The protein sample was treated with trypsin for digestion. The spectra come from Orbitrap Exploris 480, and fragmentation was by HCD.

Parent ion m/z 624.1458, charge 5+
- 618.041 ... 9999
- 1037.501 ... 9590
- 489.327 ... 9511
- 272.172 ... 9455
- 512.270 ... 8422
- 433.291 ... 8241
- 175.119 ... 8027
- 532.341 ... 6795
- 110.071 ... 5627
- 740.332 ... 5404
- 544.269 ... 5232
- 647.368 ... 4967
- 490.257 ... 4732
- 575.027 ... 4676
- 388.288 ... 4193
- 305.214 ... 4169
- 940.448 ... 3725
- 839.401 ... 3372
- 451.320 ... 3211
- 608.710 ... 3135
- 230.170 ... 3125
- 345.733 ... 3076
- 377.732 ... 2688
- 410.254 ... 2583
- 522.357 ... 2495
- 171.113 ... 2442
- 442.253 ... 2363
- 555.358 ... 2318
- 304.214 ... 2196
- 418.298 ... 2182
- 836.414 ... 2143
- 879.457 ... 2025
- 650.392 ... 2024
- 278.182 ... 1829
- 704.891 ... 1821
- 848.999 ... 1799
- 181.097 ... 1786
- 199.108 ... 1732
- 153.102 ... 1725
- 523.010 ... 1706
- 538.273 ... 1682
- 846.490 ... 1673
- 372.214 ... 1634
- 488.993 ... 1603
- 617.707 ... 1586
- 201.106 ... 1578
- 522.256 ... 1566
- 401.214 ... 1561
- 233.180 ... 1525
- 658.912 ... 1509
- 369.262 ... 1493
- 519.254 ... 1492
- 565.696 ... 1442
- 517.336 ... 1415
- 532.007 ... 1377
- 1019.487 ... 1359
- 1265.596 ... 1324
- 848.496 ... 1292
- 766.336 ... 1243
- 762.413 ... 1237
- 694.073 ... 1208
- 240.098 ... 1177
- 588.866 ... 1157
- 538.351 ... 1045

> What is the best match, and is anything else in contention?
[TMTpro]-K[TMTpro]AGPAK[TMTpro]EQEPMPTVDSHEPR (near certain)

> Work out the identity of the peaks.
| m/z | ion |
|---|---|
| 110.071 | imm H |
| 171.113 | internal PT-CO |
| 175.119 | y1 |
| 181.097 | internal PT-H2O |
| 199.108 | internal PT |
| 272.172 | y2 |
| 305.214 | whole tag |
| 369.262 | b1^2+ |
| 401.214 | y3 |
| 433.291 | b3^2+ |
| 489.327 | b6^3+ |
| 517.336 | b5^2+ |
| 519.254 | y9^2+ |
| 532.341 | b7^3+ |
| 538.273 | y4 |
| 575.027 | b8^3+ |
| 618.041 | b9^3+ |
| 650.392 | b10^3+ |
| 694.073 | b11^3+ |
| 740.332 | y6 |
| 839.401 | y7 |
| 940.448 | y8 |
| 1019.487 | y9-H2O |
| 1037.501 | y9 |
| 1265.596 | y11 |

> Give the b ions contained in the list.
b1, b3, b5, b6, b7, b8, b9, b10 and b11.

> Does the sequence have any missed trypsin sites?
2 altogether: after K1 and K6.

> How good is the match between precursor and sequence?
The theoretical value, m/z 624.1454, yields a relative error of +0.6 ppm.

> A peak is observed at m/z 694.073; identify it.
Assignment for m/z 694.073: b11^3+, i.e. the first 11 residues (KAGPAKEQEPM), charge 3+.